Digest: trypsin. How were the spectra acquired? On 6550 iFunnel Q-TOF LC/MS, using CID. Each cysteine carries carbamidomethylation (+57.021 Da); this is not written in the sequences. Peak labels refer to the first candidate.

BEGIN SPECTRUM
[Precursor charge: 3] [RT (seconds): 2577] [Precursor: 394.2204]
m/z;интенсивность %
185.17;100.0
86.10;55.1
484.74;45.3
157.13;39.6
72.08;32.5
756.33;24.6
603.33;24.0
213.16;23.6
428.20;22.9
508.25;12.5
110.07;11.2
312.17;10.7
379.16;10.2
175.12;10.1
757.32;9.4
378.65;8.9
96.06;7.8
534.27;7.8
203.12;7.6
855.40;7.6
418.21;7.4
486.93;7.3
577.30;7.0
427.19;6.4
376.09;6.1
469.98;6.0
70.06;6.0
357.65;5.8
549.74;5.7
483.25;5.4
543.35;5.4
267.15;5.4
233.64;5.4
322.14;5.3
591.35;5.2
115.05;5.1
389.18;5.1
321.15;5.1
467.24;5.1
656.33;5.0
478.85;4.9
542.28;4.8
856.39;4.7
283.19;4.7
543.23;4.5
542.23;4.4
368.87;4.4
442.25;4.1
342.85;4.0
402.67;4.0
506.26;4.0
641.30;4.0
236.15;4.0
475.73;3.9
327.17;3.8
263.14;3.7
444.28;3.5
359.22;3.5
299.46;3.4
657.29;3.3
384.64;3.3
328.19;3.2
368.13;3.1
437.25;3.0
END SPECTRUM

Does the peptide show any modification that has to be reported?
No, none.

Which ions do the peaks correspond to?
y1 +R = 175.12, y2 +H = 312.17, y4 +DD = 542.23, y5 +V = 641.30, y5++ = 321.15, y6 +D = 756.33, y7 +V = 855.40, y7++ = 428.20, y8++ +I = 484.74, y9++ +V = 534.27, b2 +IV = 213.16, y8-H2O++ = 475.73, a2 = 185.17, internal-IVD = 328.19, V immonium = 72.08, L/I immonium = 86.10, H immonium = 110.07

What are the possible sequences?
IVIVDVDDHR
Confidence in the match: strong, 90%
Next best: none close

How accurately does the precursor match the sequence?
Taking 394.2155 as the calculated m/z, the error equals +12.3 ppm.

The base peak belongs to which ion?
Peak at m/z 185.17, assigned a2: the first 2 residues (IV), charge 1+, minus CO.

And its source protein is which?
L-idonate 5-dehydrogenase (L484_005351, W9RVC1, Morus notabilis), residues 213 to 222.